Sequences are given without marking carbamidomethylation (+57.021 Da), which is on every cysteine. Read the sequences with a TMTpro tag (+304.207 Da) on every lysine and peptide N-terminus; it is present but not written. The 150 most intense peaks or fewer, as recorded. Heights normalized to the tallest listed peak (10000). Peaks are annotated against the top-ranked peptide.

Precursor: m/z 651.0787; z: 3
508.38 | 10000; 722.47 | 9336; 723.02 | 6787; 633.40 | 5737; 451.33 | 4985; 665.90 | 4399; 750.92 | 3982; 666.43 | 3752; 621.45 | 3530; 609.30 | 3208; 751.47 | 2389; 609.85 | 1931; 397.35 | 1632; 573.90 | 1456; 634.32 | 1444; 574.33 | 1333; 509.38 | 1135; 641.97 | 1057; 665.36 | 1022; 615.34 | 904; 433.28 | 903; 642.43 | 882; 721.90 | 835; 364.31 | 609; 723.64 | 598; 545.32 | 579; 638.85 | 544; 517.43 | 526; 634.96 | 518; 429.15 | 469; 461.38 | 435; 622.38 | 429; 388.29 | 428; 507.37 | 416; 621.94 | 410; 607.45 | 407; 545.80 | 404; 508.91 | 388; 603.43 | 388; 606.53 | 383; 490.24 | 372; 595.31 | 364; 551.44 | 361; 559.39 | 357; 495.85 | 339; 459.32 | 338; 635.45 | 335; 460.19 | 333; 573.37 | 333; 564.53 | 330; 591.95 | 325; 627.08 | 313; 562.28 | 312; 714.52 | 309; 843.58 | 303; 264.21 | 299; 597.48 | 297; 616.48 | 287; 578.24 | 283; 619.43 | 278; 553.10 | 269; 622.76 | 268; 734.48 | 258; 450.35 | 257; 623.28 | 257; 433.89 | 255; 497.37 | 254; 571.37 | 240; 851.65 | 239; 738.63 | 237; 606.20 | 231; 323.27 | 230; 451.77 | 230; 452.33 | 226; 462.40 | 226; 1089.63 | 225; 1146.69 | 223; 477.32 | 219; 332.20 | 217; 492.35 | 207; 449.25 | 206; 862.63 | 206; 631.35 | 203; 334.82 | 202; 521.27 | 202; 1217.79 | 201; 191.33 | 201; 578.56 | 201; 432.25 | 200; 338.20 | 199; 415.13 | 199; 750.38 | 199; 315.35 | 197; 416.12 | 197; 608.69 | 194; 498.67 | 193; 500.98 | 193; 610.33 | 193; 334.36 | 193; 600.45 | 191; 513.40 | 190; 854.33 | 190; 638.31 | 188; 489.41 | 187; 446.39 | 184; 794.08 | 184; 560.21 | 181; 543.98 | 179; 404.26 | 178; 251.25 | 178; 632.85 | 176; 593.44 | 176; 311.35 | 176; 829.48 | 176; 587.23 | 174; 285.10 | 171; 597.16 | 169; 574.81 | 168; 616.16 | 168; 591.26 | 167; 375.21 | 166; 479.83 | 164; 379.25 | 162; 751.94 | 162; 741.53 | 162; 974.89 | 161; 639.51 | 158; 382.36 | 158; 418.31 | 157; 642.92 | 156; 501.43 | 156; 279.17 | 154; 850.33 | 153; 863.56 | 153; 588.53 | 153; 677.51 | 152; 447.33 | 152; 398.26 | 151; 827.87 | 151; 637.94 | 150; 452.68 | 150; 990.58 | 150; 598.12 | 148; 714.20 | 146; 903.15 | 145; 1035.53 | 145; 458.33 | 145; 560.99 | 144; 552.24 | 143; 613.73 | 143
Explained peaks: 451.33 (y1); 508.38 (y2); 621.45 (y3); 734.48 (y4); 862.63 (y6); 517.43 (b2); 843.58 (b5); 1089.63 (b7); 1146.69 (b8); 573.90 (b8^2); 1217.79 (b9); 609.30 (b9^2); 665.90 (b10^2); 722.47 (b11^2); 750.92 (b12^2); 433.28 (y1-H2O)
Proposed sequence: LVPTQFVGAIIGK (99%)
Mods: only the fixed ones; Molecular formula: C80[13C]14H157N17[15N]4O22; Monoisotopic mass: 1950.2163 Da; Error: -1.0 ppm; Peptide ends: one end was not made by the enzyme

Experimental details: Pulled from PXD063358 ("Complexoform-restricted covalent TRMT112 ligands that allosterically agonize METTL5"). Biological source: Homo sapiens. Sample conditions: strain: Ramos; material: cells; extract: streptavidin enrichment of probe-labelled proteins (protein-directed ABPP); method: TMT multiplex, MS3, Orbitrap; multiplexed conditions: DMSO or competitors FWG-1A, FWG-1B, FWG-2A, FWG-2B (50 µM, 3 h) followed by alkyne probes FWG-3A, FWG-3B, FWG-4A, FWG-4B (10 µM, 1 h); fraction: 02. The peptides come from proteins digested with trypsin. The experiment used CID for fragmentation. Fragment masses are of low resolution, good to about 0.5 m/z.